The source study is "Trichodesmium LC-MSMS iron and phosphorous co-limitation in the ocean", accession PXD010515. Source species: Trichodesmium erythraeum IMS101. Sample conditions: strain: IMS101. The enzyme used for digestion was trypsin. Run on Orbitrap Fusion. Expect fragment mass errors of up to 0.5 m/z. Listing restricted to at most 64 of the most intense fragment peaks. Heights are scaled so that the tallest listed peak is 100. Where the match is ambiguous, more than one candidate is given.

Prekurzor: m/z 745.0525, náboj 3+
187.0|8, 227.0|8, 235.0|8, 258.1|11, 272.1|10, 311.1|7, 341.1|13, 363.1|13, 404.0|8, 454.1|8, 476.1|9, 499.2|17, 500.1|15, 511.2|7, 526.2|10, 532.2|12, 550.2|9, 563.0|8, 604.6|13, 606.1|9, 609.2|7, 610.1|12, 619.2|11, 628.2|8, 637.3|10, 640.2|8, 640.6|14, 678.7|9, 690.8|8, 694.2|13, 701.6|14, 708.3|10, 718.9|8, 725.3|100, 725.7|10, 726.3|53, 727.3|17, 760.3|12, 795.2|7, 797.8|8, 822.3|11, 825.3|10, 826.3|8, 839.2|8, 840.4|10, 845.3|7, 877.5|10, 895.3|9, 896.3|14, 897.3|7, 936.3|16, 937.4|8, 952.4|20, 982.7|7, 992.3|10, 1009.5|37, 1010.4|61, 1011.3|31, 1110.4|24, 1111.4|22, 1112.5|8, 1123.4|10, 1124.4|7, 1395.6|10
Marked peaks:
mz,ion
258.1,b3
272.1,y2
363.1,y6++
499.2,y4
609.2,a6
619.2,b6-H2O
628.2,y5
637.3,b6
694.2,b7
708.3,y6-NH3
725.3,y6
825.3,b8
895.3,y8
896.3,b9
897.3,b9 13C
952.4,y9
992.3,b10-H2O or y10-NH3
1009.5,y10
1010.4,b10
1011.3,b10 13C
1110.4,y11
1123.4,b11
1124.4,b11 13C
1395.6,b15
Best candidate: SGLEIHGMANITGGGLPENLPR
How sure: very high, 99%
Elemental formula: C95H157N29O31S | Monoisotopic mass: 2232.1321 Da | Precursor mass error: +1.6 ppm | Bond coverage: 15 of 21 | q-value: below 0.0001 | From protein: Phosphoribosylformylglycinamidine cyclo-ligase (purM, Q110U7) | Location: 236-257 | Order not fixed by the main ion series: S1-L3, E4-H6, N19-L20, P21-R22